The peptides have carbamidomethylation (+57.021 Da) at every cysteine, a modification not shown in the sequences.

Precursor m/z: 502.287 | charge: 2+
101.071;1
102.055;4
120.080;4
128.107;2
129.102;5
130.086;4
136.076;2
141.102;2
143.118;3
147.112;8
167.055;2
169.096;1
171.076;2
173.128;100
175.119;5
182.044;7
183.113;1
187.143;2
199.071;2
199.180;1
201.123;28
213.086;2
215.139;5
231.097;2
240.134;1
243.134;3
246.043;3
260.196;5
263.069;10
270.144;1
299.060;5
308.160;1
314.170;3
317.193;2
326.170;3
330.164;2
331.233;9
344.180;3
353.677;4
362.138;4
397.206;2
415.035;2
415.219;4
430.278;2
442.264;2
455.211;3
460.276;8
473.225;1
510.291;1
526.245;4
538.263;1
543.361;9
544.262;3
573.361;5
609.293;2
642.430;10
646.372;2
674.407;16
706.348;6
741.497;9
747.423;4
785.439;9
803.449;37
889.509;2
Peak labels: y1 (175.119), b2-CH4SO (199.071), b2 (263.069), y3 (317.193), b3 (362.138), b4-CH4SO (397.206), y4 (430.278), b5-CH4SO (510.291), y5 (543.361), y6 (642.430), y7 (741.497)
Match: DM[Oxidation]VVLLAAR
Estimated confidence: fairly high
PTMs: oxidation on M2; Elemental formula: C43H78N12O13S; Explained intensity: 14%; Cleavages seen: 6 of 8; Neutral mass: 1002.559 Da; Stretches of unproven order: D1-M2

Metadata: Species: Marchantia polymorpha. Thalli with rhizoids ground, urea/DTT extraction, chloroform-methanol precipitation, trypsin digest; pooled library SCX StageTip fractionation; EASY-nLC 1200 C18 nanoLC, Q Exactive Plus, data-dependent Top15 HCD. Conditions of this sample: run type: fraction series; material: thallus with rhizoids; pooled conditions: Tak-1, Tak-2, Mpfer-1, Mpmri-1; extract: strong cation exchange fractionation; fraction: SCX fraction 5. Digest: trypsin. Fragmentation by HCD; spectra measured on Q Exactive Plus.